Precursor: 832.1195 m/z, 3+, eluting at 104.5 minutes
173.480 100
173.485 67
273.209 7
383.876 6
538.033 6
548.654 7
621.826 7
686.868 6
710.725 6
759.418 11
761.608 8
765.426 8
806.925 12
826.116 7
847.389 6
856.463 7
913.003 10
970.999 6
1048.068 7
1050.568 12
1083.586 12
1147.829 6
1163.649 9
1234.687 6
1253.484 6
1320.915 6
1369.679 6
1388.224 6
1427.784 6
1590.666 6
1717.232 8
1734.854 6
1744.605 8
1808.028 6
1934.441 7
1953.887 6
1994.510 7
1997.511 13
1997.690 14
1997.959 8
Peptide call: QTVAGNVLVGSYAALTNQGGLVHPK (0.90)
Modified residues: none; Chemical formula: C110H180N32O34; Share of listed intensity explained: 20%; Protein match: Eukaryotic translation initiation factor 6 (EIF6, A8HUE0); Protein positions: 140-164; Protein's organism: Chlamydomonas reinhardtii; Neutral mass: 2493.337 Da
Peak assignments: 765.426 b8-H2O, 806.925 y16 2+, 826.116 precursor-H2O 3+, 856.463 y17 2+, 913.003 y18 2+, 1048.068 y21 2+, 1050.568 y10, 1083.586 y22 2+, 1163.649 y11, 1234.687 y12

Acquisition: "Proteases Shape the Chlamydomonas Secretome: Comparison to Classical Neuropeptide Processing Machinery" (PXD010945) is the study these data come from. This sample is of Chlamydomonas reinhardtii origin. Sample conditions: material: soluble secretome of mating gametes; extract: SDS-PAGE gel slice, tryptic digest. The peptides come from proteins digested with trypsin. Recorded with HCD fragmentation (instrument: Orbitrap Fusion).